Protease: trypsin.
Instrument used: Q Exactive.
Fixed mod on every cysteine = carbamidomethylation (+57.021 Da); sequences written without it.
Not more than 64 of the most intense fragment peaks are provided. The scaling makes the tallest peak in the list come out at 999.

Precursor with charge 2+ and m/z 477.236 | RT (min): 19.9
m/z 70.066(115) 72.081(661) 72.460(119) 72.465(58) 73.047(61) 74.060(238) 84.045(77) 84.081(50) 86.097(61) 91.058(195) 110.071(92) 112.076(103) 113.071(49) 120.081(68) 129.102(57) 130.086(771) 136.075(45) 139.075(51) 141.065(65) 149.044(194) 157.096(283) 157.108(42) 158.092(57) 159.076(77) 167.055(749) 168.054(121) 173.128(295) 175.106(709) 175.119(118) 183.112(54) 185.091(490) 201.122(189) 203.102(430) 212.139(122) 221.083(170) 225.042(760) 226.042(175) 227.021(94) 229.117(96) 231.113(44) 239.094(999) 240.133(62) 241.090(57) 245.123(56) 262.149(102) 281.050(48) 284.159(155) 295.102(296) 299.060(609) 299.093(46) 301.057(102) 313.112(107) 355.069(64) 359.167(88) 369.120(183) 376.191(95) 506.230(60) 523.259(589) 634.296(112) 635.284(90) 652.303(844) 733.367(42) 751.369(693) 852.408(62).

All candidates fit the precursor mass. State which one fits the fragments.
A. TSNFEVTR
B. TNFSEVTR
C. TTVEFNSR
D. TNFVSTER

C
b and y ions matched to peaks: 2 for A, 2 for B, 8 for C and 2 for D.

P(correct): 99%
Fragment ions: 72.081 immonium V, 74.060 a1, 84.045 immonium E-H2O, 120.081 immonium F, 157.108 y1-H2O, 158.092 y1-NH3, 173.128 int. TV-CO, 175.106 a2, 175.119 y1, 183.112 int. TV-H2O, 185.091 b2-H2O, 201.122 int. TV, 203.102 b2, 229.117 int. VE, 245.123 y2-NH3, 262.149 y2, 284.159 b3-H2O, 359.167 y3-NH3, 376.191 y3, 506.230 y4-NH3, 523.259 y4, 634.296 y5-H2O, 652.303 y5, 733.367 y6-H2O, 751.369 y6, 852.408 y7